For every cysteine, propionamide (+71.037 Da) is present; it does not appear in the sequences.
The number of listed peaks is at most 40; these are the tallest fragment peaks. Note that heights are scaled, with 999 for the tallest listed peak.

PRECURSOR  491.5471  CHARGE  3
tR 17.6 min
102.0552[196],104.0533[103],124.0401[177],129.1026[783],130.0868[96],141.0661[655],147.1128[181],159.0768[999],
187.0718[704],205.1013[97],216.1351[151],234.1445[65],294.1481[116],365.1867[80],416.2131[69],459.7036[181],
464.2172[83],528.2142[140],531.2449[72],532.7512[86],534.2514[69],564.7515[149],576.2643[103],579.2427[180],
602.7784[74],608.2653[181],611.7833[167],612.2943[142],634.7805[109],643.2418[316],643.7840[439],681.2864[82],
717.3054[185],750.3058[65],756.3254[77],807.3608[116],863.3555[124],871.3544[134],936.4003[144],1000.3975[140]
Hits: {"GEASKEDIDM[+31.9898]AM[+15.9949]K": 0.90}
Formula: C57H97N15O26S2
Theoretical neutral mass: 1471.6171 Da
Precursor error: +1.6 ppm
Explained intensity: 78%
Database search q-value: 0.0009
Source protein: Hydroxyacyl-coenzyme A dehydrogenase, mitochondrial (HADH, F1N338)
Location: 237-249
Protein's organism: Bos taurus
Labelled peaks: 102.06 (E immonium), 104.05 (M immonium), 129.10 (y1-H2O), 130.09 (y1-NH3), 147.11 (y1), 159.08 (a2), 187.07 (b2), 216.14 (SK internal), 294.15 (y2), 365.19 (y3), 416.21 (EASK internal), 464.22 (y4-CH4SO), 528.21 (y4), 532.75 (y9-CH4SO^2), 564.75 (y9^2), 576.26 (y10-CH4SO^2), 579.24 (y5-CH4SO), 608.27 (y10^2), 611.78 (y11-CH4SO^2), 634.78 (y11-H2O^2), 643.24 (y5), 643.78 (y11^2), 717.31 (b7), 756.33 (y6), 807.36 (y7-CH4SO), 871.35 (y7), 936.40 (y8-CH4SO), 1000.40 (y8)

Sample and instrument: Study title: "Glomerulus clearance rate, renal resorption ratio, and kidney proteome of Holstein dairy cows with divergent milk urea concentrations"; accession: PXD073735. Sample source (organism): Bos taurus. The sample: strain: German Holstein; material: kidney cortex and medulla; medium: total mixed ration, 15% crude protein. Digestion enzyme: trypsin. For these measurements the instrument was Q Exactive HF.